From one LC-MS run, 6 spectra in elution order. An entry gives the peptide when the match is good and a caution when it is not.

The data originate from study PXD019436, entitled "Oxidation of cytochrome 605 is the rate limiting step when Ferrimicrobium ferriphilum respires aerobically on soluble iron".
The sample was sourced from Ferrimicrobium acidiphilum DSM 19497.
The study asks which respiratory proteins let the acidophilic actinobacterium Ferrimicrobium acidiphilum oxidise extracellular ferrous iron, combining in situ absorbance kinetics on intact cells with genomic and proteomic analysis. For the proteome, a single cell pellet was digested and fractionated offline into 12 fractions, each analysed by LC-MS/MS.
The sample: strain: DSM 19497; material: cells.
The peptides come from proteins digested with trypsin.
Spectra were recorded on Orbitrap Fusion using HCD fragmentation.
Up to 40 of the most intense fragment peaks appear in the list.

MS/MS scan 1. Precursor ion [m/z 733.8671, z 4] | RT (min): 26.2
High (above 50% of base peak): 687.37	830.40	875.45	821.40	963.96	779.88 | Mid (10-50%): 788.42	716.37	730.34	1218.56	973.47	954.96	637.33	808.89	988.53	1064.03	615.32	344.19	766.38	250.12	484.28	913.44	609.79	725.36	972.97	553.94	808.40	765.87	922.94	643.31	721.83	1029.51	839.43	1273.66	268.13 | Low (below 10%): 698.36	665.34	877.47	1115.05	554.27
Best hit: SLGLHHTHYGDPSGVTPSTLSTPSDQLK, 90%
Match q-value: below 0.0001
Ion assignments: y6^2+ = 344.19; b16^3+ = 553.94; b11^2+ = 609.79; y12^2+ = 637.33; y6 = 687.37; b14^2+ = 730.34; b15^2+ = 779.88; y7 = 788.42; b16-H2O^2+ = 821.40; b16^2+ = 830.40; y8 = 875.45; b18-H2O^2+ = 913.44; b19-H2O^2+ = 963.96; b19^2+ = 972.97; b19^2+ iso1 = 973.47; y9 = 988.53; b20^2+ = 1029.51; b21-H2O^2+ = 1064.03; b11 = 1218.56; y12 = 1273.66

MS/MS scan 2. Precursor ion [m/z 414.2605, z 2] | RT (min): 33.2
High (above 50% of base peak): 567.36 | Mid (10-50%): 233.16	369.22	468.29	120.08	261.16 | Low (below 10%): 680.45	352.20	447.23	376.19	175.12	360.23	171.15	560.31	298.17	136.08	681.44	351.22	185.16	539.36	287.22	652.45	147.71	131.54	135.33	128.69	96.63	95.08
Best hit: FIVVPPR, 99%
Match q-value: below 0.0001
Ion assignments: immonium F = 120.08; y1 = 175.12; a2 = 233.16; b2 = 261.16; y3-H2O = 351.22; y3-NH3 = 352.20; b3 = 360.23; y3 = 369.22; y4 = 468.29; y5 = 567.36; y6 = 680.45

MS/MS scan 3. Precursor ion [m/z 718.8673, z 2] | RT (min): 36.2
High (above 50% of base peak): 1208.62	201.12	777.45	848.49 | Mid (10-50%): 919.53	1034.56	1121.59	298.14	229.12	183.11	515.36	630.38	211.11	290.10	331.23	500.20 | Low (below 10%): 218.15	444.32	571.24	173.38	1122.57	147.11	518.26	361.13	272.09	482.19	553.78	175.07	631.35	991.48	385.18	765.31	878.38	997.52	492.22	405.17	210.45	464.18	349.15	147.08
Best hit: EVSSN(+0.98)AAFDALLAK, 99%
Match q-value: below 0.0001
Ion assignments: internal SS-CO = 147.08; y1 = 147.11; internal SS = 175.07; a2 = 201.12; b2-H2O = 211.11; y2 = 218.15; b2 = 229.12; internal SSN(+0.98)-H2O = 272.09; internal SSN(+0.98) = 290.10; b3-H2O = 298.14; y3 = 331.23; internal SSN(+0.98)A = 361.13; b4-H2O = 385.18; y4 = 444.32; b5-H2O = 500.20; y5 = 515.36; b6-H2O = 571.24; y6 = 630.38; y7 = 777.45; y8 = 848.49; y9 = 919.53; y10 = 1034.56; y11 = 1121.59; y12 = 1208.62

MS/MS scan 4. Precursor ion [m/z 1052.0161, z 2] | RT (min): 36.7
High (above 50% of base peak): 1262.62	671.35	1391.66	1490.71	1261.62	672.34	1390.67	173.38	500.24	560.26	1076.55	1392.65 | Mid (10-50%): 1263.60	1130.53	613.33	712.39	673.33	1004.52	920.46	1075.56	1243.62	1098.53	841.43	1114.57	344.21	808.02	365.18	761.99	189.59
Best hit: AAEVEIVEGEASFVGPN(+0.98)EVR, 45%
Ion assignments: b5 = 500.24; b6 = 613.33; y6 = 672.34; b7 = 712.39; b8 = 841.43; y10 = 1076.55; b11 = 1098.53; y12 = 1262.62; y13 = 1391.66; y14 = 1490.71

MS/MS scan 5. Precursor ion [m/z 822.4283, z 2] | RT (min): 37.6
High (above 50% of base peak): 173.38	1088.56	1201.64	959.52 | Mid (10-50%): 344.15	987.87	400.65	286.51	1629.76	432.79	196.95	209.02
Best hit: VEDVLELNQ(+0.98)EISVR, 50%; VEDVLELN(+0.98)QEISVR, 35%
Ion assignments for the first candidate: b3 = 344.15; y8 = 959.52; y9 = 1088.56; y10 = 1201.64

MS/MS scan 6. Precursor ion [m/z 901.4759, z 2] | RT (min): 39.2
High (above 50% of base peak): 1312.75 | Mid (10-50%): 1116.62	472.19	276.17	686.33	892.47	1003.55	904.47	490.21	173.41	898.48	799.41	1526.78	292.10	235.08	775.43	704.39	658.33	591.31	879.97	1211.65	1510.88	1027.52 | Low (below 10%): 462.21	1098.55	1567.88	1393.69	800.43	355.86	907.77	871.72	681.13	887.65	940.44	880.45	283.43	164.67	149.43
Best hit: HN(-17.03)GPTPVLVEALSIDTR, 75%
Ion assignments: b2 = 235.08; y2 = 276.17; b3 = 292.10; a5 = 462.21; b5-H2O = 472.19; b5 = 490.21; y5 = 591.31; a7 = 658.33; b7 = 686.33; y6 = 704.39; y7 = 775.43; b8 = 799.41; parent-H2O^2+ = 892.47; b9 = 898.48; y8 = 904.47; y9 = 1003.55; b10 = 1027.52; b11 = 1098.55; y10 = 1116.62; b12 = 1211.65; y12 = 1312.75; b15 = 1526.78; y15 = 1567.88